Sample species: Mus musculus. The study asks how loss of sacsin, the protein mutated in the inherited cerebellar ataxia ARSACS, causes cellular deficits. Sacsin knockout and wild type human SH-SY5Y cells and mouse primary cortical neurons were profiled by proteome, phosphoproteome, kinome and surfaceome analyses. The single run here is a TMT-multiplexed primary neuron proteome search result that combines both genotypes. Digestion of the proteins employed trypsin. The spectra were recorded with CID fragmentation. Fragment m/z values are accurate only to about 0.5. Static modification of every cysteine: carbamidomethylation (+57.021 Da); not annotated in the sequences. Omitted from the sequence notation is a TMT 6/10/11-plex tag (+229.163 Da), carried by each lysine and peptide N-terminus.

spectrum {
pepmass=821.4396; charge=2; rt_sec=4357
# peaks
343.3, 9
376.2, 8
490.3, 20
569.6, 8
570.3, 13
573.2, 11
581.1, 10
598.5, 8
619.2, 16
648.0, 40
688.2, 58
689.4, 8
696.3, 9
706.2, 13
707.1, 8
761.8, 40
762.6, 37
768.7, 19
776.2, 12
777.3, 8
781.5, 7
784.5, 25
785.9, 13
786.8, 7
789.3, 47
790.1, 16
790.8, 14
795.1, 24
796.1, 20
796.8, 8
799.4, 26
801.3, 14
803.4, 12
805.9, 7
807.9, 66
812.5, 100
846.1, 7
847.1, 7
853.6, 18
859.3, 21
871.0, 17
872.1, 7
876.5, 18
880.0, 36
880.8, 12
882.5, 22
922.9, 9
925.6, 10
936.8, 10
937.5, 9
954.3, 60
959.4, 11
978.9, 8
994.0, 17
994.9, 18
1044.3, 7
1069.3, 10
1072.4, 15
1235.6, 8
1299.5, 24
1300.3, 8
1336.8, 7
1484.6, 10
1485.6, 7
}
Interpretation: ITEDGTLLYTMR (very strong, 99%)
Calculated monoisotopic mass: 1640.8646 Da
Precursor error: -0.0 ppm
Matched intensity: 29%
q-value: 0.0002
Order not shown by the fragments: T2-E3, G5-T6, M11-R12
Fragment ions:
812.5	precursor-H2O++
954.3	y8+
688.2	b4+
1299.5	y11+
1072.4	b8+
570.3	y4+
573.2	b3+
959.4	b7+
1069.3	y9+
343.3	b1+
1235.6	b9+
1300.3	y11+ 13C
846.1	b6+
1336.8	b10+